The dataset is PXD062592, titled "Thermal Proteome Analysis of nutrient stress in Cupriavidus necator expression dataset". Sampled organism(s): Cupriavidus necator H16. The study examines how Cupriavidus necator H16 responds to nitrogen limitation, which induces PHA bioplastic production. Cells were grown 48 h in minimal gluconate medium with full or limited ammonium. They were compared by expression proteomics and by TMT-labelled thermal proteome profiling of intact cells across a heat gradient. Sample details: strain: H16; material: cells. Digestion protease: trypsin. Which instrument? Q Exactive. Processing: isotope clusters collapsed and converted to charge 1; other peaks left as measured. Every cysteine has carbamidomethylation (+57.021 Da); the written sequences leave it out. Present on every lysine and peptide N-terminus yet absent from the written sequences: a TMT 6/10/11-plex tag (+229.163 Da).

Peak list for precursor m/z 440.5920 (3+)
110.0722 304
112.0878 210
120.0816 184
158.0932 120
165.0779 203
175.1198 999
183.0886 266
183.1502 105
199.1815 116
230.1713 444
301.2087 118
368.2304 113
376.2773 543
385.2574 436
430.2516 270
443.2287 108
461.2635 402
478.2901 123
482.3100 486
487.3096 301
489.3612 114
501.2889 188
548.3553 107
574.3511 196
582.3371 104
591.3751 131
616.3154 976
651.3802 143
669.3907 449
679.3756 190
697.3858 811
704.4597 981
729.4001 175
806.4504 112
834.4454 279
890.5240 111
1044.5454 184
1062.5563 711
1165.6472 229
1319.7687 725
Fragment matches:
- 112.0878: R-NH3 immonium
- 120.0816: F immonium
- 158.0932: y(1)-NH3+
- 175.1198: y(1)+
- 230.1713: cleaved tag
- 301.2087: b(1)+
- 430.2516: b(2)+
- 461.2635: y(3)-NH3+
- 478.2901: y(3)+
- 501.2889: b(3)+
- 574.3511: y(4)-NH3+
- 591.3751: y(4)+
- 616.3154: b(4)+
- 704.4597: y(5)+
- 729.4001: b(5)+
- 890.5240: y(7)+
- 1319.7687: p+
Leading candidate: AEADLIFRR
Confidence: 99%
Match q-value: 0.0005 | From protein: Circularly permuted type 2 ATP-grasp protein (H16_A1180, Q0KCF0) | Position in protein: 56-64 | Organism: Cupriavidus necator | Residues whose order the peaks leave open: F7-R8